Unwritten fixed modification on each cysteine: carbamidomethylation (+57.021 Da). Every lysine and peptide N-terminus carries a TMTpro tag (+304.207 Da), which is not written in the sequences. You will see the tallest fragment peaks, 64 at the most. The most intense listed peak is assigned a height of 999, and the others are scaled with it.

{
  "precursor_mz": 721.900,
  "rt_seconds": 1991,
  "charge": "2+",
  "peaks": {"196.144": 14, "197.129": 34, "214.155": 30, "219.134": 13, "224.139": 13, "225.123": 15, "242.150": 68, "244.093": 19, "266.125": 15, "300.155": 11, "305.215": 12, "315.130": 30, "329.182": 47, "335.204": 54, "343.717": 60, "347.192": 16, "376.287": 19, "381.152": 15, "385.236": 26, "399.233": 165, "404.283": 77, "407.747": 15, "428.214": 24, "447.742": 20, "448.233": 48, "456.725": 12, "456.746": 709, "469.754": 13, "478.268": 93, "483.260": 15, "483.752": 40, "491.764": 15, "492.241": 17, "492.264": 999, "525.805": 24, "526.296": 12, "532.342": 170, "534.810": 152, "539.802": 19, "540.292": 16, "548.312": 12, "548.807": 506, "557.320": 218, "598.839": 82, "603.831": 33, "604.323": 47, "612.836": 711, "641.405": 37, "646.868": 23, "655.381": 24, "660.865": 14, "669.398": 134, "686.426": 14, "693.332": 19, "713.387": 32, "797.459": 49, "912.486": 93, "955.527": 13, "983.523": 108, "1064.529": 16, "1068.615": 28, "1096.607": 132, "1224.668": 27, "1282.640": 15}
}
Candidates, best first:
#1 VQHQDALQIS (0.99)
Chemical formula: C56[13C]7H104N16[15N]2O20
Matched intensity: 79%
Bonds covered: 8 of 9
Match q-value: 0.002
Protein match: Importin subunit beta-1 (Kpnb1, P70168)
Protein positions: 595-604
Protein's organism: Mus musculus
Measured neutral mass: 1441.785 Da
Peptide ends: one end was not made by the enzyme
Residues whose order the peaks leave open: I9-S10
Identified fragments: y2 = 219.134; y3 = 347.192; b1 = 404.283; b2 = 532.342; b3 = 669.398; b4 = 797.459; b5 = 912.486; b5++ = 456.746; b6 = 983.523; b6++ = 492.264; b7 = 1096.607; b7++ = 548.807; b8 = 1224.668; b8++ = 612.836; y3-H2O = 329.182; b5-H2O++ = 447.742; b5-NH3++ = 448.233; b6-H2O++ = 483.260; b6-NH3++ = 483.752; b7-H2O++ = 539.802; b7-NH3++ = 540.292; b8-H2O++ = 603.831; b8-NH3++ = 604.323; b9-NH3++ = 660.865; a1 = 376.287; a3 = 641.405; a6 = 955.527; a7 = 1068.615; precursor-NH3++ = 713.387; internal-LQ-CO = 214.155; internal-LQ = 242.150; internal-QD = 244.093; internal-QH = 266.125; internal-DAL = 300.155; internal-QDA = 315.130; internal-HQD = 381.152; internal-QDAL = 428.214; whole tag = 305.215

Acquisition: Sample origin: Mus musculus. Conditions of this sample: extract: streptavidin-enriched biotinylated proteins; fraction: fraction 4. Digestion was done with trypsin. The technique used to fragment the peptides was HCD.